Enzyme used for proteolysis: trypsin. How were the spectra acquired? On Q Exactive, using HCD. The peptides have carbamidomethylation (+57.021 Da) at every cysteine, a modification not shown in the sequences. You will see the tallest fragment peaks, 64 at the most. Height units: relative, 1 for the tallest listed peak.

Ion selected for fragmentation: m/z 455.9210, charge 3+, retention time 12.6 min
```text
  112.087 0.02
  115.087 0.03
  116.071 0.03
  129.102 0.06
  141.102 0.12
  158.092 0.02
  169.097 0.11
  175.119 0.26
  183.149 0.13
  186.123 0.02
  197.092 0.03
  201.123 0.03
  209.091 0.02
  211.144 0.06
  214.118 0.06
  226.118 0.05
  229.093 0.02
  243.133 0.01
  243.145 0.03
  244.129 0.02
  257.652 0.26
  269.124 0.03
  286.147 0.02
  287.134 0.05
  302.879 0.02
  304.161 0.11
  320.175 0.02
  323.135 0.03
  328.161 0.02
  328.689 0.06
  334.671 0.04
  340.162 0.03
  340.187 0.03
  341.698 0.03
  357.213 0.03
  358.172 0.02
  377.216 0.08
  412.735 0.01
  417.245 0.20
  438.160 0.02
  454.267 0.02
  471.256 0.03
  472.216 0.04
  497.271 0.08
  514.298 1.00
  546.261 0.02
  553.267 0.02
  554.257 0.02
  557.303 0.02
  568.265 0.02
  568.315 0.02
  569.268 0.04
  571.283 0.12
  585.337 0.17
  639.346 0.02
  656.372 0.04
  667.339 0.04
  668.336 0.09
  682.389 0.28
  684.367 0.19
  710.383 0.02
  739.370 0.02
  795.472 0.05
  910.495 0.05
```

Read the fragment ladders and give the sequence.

Given a precursor m/z of 455.9210 and a charge of 3+, the neutral mass equals 1364.741 Da.

y ions, from the C-terminus, starting at water plus a proton (19.018):
y1 175.119: +156.101 = R
y2 304.161: +129.042 = E
y3 417.245: +113.084 = L/I
y4 514.298: +97.053 = P
y5 585.337: +71.039 = A
y6 682.389: +97.052 = P
y7 795.472: +113.083 = L/I
y8 910.495: +115.023 = D
From the end of the y ladder to the whole peptide (MH+): 455.25 = a gap of unknown composition

Reading the b ions from the N-terminus, with a proton (1.007) as the start:
b2 214.118: +213.111 = a gap, perhaps G + R, or N + V
b3 328.161: +114.043 = N
b5 571.283: +243.122 = a gap, perhaps D + K, or R + S
b6 684.367: +113.084 = L/I

Joining the ladders at b 328.161 and y 910.495: 128.10 = K

The steps fix <213.111>NKDLPAPLER, where a mass stands for residues that they leave open. I and L are not distinguished.

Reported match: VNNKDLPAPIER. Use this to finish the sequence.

213.111 = VN (calculated 213.111)
Its calculated mass is 1364.741 Da, and the precursor gives 1364.741.

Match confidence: secure, 99%
Ions assigned:
514.298  y4
682.389  y6
175.119  y1
257.652  y4^2
417.245  y3
684.367  b6
585.337  y5
183.149  LP-CO internal
571.283  b5
141.102  PA-CO internal
169.097  PA internal
304.161  y2
497.271  y4-NH3
214.118  b2
211.144  LP internal
910.495  y8
287.134  y2-NH3
795.472  y7
667.339  b6-NH3
472.216  NNKD internal
656.372  a6
341.698  y6^2
197.092  b2-NH3
243.145  NK internal
357.213  KDL internal
471.256  NKDL internal
340.187  PIE internal
358.172  NKD internal
229.093  NN internal
553.267  b5-H2O
158.092  y1-NH3
244.129  KD internal
554.257  b5-NH3
112.087  immonium R-NH3
328.161  b3
454.267  KDLP internal
286.147  b5^2
186.123  a2
243.133  IE internal